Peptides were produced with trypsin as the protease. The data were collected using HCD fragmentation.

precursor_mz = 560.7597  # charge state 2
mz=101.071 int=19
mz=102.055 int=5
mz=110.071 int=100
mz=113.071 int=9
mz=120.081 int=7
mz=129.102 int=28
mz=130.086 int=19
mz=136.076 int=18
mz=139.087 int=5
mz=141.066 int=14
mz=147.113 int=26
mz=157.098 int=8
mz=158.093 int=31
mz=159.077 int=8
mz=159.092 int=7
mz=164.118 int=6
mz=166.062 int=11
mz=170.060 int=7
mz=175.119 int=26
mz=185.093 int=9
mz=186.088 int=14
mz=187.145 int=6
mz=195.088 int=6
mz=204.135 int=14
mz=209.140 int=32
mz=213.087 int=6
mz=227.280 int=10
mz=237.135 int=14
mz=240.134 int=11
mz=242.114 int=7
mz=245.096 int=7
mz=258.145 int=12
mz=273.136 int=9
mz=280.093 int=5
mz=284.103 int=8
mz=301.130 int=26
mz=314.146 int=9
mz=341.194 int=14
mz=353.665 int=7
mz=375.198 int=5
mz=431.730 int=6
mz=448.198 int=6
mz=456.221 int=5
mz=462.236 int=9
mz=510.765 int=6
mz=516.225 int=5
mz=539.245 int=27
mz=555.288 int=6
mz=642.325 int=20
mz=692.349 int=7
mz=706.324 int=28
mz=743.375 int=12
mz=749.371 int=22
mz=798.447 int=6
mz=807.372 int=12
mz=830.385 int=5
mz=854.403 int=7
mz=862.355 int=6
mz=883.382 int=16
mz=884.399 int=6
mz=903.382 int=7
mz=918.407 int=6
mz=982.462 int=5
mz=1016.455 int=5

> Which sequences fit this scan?
NAQTPM[Oxidation]WEK - very strong, 99%

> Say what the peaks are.
immonium Q at 101.071; immonium E at 102.055; y1-H2O at 129.102; y1-NH3 at 130.086; y1 at 147.113; a2 at 158.093; immonium W at 159.092; b2 at 186.088; y2-H2O at 258.145; b3 at 314.146; y5^2 at 353.665; y3 at 462.236; y5-CH4SO at 642.325; y5 at 706.324; y6-CH4SO at 743.375; y6 at 807.372; y7-NH3 at 918.407

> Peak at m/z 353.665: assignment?
The m/z 353.665 peak is y5^2, meaning the last 5 residues (PMWEK), charge 2+.

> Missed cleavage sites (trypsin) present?
The peptide contains none.

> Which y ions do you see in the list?
y1, y3, y5 and y6.

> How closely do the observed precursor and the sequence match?
The mass error is +2.6 ppm, as the calculated m/z is 560.7582.